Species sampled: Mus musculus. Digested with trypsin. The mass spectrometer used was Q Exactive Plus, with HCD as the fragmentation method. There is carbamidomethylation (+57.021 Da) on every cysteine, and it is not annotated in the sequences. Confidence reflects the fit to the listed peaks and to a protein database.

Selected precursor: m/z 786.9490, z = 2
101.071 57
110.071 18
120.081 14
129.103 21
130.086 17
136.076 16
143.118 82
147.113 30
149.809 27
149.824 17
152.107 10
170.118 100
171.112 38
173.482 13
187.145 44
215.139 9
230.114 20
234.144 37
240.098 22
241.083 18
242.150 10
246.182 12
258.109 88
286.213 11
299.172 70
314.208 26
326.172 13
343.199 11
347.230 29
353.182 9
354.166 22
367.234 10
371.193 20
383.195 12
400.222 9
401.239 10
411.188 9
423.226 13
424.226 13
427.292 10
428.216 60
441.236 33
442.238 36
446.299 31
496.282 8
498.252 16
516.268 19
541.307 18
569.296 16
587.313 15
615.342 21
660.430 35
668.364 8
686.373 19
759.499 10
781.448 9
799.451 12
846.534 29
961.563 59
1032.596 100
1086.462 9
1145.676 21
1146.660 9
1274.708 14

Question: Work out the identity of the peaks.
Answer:
ion	m/z
y1	147.113
y2	234.144
y3	347.230
y4	446.299
y5	660.430
y6	759.499
y7	846.534
y8	961.563
y9	1032.596
y10	1145.676
y11	1274.708
b2	171.112
b3	299.172
b4	428.216
b5	541.307
y1-H2O	129.103
y1-NH3	130.086
b4-NH3	411.188
a2	143.118
a4	400.222
int(QE-CO)	230.114
int(QE-H2O)	240.098
int(IQ)	242.150
int(QE)	258.109
int(VK[hydroxyisobutyryl]-CO)	286.213
int(VK[hydroxyisobutyryl])	314.208
int(IQE-H2O)	353.182
int(IQE)	371.193
int(SVK[hydroxyisobutyryl])	401.239
int(K[hydroxyisobutyryl]VL)	427.292
int(DSVK[hydroxyisobutyryl])	516.268
Q immonium	101.071

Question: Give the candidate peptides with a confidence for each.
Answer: GIQEIADSVK[hydroxyisobutyryl]VLSK, 90%

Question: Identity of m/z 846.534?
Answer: The ion observed at m/z 846.534 is y7. It represents the last 7 residues (SVKVLSK), charge 1+.

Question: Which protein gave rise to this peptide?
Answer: Pyruvate dehydrogenase protein X component, mitochondrial (Pdhx, Q8BKZ9), residues 385 to 398.